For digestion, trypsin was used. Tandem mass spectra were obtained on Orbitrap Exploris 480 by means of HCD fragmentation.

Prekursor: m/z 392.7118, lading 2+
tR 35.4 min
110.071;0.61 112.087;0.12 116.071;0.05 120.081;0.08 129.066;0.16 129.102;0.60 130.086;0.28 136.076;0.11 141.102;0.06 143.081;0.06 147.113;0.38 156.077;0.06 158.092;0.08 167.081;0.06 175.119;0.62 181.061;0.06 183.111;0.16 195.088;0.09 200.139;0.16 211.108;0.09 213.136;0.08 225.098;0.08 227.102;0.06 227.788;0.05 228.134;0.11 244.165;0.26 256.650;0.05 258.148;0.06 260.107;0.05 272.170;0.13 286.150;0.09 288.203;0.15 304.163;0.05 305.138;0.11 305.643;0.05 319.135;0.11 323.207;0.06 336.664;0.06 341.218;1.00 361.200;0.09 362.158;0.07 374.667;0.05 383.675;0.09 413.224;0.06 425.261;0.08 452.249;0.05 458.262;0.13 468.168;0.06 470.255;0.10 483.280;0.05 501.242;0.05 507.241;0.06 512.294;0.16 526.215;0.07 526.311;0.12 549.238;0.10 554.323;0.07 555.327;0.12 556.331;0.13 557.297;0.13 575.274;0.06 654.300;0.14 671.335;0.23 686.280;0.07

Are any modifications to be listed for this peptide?
None.

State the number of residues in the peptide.
7 residues long.

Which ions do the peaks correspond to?
147.113 y(1)+ +K | 244.165 y(2)+ +P | 341.218 y(3)+ +P | 557.297 y(5)+ +SE | 671.335 y(6)+ +N | 228.134 b(2)+ +LN | 129.102 y(1)-H2O+ | 130.086 y(1)-NH3+ | 323.207 y(3)-H2O+ | 452.249 y(4)-H2O+ | 211.108 b(2)-NH3+ | 200.139 a(2)+

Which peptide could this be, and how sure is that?
LNSEPPK
Chance of being right: 99%

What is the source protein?
Laminin subunit alpha-3 (Lama3, Q61789), residues 2656 to 2662 (other genes whose proteins hold it: 1).